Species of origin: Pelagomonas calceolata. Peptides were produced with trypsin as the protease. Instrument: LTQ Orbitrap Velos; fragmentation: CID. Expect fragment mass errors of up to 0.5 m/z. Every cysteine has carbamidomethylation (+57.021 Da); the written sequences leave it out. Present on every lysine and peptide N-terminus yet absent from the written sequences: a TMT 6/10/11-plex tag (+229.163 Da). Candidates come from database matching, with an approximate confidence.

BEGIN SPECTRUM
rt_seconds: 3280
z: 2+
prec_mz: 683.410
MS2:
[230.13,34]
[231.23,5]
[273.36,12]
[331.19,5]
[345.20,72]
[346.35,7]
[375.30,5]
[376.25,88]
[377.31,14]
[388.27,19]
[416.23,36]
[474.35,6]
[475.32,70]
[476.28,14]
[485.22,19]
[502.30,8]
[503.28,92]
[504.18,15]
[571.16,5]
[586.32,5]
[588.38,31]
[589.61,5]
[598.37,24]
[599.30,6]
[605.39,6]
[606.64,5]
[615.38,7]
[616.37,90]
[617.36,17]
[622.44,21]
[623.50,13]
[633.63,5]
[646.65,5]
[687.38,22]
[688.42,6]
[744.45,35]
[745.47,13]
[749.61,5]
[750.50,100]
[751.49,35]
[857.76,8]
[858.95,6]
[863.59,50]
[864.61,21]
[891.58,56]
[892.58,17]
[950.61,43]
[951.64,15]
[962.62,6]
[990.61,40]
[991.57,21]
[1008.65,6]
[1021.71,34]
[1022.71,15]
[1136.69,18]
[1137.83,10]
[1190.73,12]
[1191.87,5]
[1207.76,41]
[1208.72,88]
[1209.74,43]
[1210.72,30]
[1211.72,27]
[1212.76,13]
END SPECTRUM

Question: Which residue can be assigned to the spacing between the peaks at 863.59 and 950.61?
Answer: The two peaks differ by 87.02; this matches serine (S), residue mass 87.03.

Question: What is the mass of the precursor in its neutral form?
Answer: 1364.805 Da, which is the difference m/z − 1.00728 multiplied by 2.

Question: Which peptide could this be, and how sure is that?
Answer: DASLAGFVK (confident, 99%)

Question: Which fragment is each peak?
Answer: b1 (345.20) | y1 (376.25) | y1 isotope (377.31) | a2 (388.27) | b2 (416.23) | y2 or a3 (475.32) | b3-H2O (485.22) | y8-H2O++ (502.30) | b3 (503.28) | b3 isotope (504.18) | b4-H2O (598.37) | b4-H2O isotope (599.30) | y3-NH3 (605.39) | b4 (616.37) | b4 isotope (617.36) | y3 (622.44) | b5 (687.38) | b5 isotope (688.42) | b6 (744.45) | b6 isotope (745.47) | y5 (750.50) | y5 isotope (751.49) | y6 (863.59) | y6 isotope (864.61) | b7 (891.58) | b7 isotope (892.58) | y7 (950.61) | y7 isotope (951.64) | a8 (962.62) | b8 (990.61) | b8 isotope (991.57) | y8 (1021.71) | y8 isotope (1022.71)

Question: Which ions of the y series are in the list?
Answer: y1, y3, y5, y6, y7 and y8.